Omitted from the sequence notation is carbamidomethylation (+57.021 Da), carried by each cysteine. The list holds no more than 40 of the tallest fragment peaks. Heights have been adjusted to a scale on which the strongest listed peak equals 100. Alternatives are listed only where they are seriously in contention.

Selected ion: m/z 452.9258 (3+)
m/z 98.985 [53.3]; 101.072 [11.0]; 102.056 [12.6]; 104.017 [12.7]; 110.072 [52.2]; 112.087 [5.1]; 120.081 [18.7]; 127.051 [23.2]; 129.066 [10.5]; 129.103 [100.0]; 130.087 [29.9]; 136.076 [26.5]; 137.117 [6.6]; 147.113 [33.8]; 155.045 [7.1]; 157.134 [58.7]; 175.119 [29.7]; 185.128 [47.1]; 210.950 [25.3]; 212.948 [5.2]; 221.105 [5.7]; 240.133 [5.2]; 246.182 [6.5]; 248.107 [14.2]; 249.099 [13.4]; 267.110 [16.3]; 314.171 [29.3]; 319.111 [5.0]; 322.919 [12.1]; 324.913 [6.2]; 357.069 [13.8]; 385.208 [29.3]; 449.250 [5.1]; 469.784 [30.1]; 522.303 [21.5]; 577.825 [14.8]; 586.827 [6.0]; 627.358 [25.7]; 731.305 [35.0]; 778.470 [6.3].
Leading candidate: ALEHQKKEFVK
Estimated probability: 99%
Calculated monoisotopic mass: 1355.7561 Da
Bonds covered: 4 of 10
Organism: Homo sapiens
Neutral mass: 1355.756 Da
Peak assignments: 101.072 = Q immonium | 102.056 = E immonium | 110.072 = H immonium | 120.081 = F immonium | 129.103 = y1-H2O | 130.087 = y1-NH3 | 147.113 = y1 | 157.134 = a2 | 185.128 = b2 | 246.182 = y2 | 314.171 = b3 | 522.303 = y8^2+ | 577.825 = y9-H2O^2+ | 586.827 = y9^2+

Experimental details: Sample from Homo sapiens. Sample conditions: strain: Huh-7; material: exosomes; method: SILAC, Q Exactive. For digestion, trypsin was used. Fragmentation mode: HCD.